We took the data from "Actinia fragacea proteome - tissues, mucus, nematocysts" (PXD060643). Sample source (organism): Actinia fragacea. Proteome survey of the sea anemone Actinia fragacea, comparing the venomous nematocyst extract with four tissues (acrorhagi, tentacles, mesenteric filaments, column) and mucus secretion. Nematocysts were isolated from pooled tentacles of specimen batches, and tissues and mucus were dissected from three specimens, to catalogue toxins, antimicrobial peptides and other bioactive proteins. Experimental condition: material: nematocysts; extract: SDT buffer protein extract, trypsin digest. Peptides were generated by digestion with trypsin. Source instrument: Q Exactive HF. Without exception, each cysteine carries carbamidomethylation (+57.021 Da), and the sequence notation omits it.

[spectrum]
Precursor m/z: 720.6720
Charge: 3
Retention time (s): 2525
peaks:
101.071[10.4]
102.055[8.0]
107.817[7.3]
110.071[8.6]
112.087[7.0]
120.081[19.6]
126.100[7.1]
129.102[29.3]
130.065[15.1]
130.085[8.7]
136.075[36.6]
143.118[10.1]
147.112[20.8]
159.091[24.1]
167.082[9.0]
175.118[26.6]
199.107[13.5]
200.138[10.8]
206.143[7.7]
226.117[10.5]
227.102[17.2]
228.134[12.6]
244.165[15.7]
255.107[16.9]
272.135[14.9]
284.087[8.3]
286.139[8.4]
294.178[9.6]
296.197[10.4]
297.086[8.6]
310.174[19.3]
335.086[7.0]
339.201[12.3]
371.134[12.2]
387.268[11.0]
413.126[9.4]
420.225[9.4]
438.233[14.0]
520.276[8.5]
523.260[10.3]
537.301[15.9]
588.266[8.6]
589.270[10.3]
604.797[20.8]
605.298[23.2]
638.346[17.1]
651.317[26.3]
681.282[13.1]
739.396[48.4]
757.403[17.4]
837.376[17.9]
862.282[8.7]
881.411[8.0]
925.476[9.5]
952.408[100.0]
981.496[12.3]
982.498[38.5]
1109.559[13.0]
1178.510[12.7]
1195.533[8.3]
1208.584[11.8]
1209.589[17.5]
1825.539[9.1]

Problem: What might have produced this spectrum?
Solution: DRPPGQEGDPEGWTTVQYK [secure]

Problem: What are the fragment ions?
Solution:
y1	147.112
y2	310.174
y3	438.233
y4	537.301
y5	638.346
y6	739.396
y7	925.476
y8	982.498
y10	1208.584
y10^2	604.797
b2	272.135
b5	523.260
b6	651.317
b8	837.376
b9	952.408
b11	1178.510
y1-18	129.102
y1-17	130.085
y3-18	420.225
y4-17	520.276
b2-17	255.107
int. PE-28	199.107
int. VQ-28	200.138
int. PE	227.102
int. VQ	228.134
immonium Q	101.071
immonium E	102.055
immonium R-17	112.087
immonium Y	136.075
immonium W	159.091
y10^2+i	605.298
y10+i	1209.589

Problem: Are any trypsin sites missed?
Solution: None were missed.

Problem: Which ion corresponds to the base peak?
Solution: m/z 952.408 corresponds to b9, i.e. the first 9 residues (DRPPGQEGD), charge 1+.

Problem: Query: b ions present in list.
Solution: b2, b5, b6, b8, b9 and b11.